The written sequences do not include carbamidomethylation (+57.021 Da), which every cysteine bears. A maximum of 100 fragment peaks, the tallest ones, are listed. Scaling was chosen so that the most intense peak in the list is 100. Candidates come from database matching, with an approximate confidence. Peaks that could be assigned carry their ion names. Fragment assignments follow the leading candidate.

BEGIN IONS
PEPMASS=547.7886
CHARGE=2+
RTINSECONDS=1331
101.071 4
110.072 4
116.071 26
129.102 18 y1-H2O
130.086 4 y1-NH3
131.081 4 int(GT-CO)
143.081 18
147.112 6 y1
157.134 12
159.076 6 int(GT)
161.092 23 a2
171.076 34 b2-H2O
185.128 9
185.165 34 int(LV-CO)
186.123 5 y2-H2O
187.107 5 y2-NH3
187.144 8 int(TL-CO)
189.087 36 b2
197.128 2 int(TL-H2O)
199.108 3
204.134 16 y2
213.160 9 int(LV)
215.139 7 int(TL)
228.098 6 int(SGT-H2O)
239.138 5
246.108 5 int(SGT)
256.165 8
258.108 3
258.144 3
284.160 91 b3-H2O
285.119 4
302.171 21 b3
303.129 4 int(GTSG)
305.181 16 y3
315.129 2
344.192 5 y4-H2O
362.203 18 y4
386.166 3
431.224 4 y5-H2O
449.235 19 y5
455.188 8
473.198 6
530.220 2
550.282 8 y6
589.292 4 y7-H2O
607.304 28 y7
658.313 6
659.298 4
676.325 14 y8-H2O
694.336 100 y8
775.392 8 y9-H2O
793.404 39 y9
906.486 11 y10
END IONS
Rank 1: STLVSGTSGTGK (very high, 99%)
PTMs: none
Molecular formula: C44H79N13O19
Calculated mass: 1093.5615 Da
Mass error: +1.0 ppm
Bond coverage: 10 of 11
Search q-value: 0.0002
Protein: Circadian clock oscillator protein KaiC (kaiC, Q79PF4)
Organism: Synechococcus elongatus
Neutral mass: 1093.563 Da
Order taken from the database: S1-T2

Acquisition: Sample from Synechococcus elongatus PCC 7942 = FACHB-805. Recorded for this sample: strain: PCC 7942; material: isolated thylakoid membranes; genotype: wild type; medium: BG11; treatment: growth light (40 µmol photons m-2 s-1); time: 14 days. The protease here was trypsin. Instrument used: Q Exactive.